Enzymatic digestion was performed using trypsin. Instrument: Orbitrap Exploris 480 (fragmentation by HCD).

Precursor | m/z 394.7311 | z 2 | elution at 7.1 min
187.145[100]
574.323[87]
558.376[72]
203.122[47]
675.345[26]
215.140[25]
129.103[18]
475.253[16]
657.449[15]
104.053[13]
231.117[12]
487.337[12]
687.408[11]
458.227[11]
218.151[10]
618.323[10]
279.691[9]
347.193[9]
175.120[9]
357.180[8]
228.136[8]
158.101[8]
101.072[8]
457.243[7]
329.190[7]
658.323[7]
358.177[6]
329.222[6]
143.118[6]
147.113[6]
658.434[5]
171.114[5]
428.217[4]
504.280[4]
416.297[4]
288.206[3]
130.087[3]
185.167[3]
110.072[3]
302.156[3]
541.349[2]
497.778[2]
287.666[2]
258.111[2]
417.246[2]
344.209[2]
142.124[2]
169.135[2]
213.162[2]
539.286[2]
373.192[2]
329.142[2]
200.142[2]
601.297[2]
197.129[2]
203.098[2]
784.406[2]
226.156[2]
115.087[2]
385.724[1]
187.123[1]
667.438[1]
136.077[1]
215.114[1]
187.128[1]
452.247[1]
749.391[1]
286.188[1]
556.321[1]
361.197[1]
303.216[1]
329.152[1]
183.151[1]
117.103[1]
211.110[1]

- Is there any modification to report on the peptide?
  The answer is no.

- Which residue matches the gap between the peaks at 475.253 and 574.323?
  A difference of 99.070 is observed; it matches valine (V), residue mass 99.068.

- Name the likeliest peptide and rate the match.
    TLVQEAK, high, 99%

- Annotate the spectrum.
  147.11: y(1) +K
218.15: y(2) +A
347.19: y(3) +E
475.25: y(4) +Q
574.32: y(5) +V
287.67: y(5) 2+
687.41: y(6) +L
344.21: y(6) 2+
215.14: b(2) +TL
129.10: y(1)-H2O
130.09: y(1)-NH3
200.14: y(2)-H2O
457.24: y(4)-H2O
458.23: y(4)-NH3
197.13: b(2)-H2O
187.15: a(2)
385.72: precursor-H2O 2+
185.17: LV-CO internal
213.16: LV internal
228.14: VQ internal
258.11: QE internal
357.18: VQE internal
428.22: VQEA internal
101.07: Imm-Q

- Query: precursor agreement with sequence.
  The deviation from the calculated m/z of 394.7293 is +4.7 ppm.

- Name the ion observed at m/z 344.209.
  That's y(6) 2+ at m/z 344.209, in other words the last 6 residues (LVQEAK), charge 2+.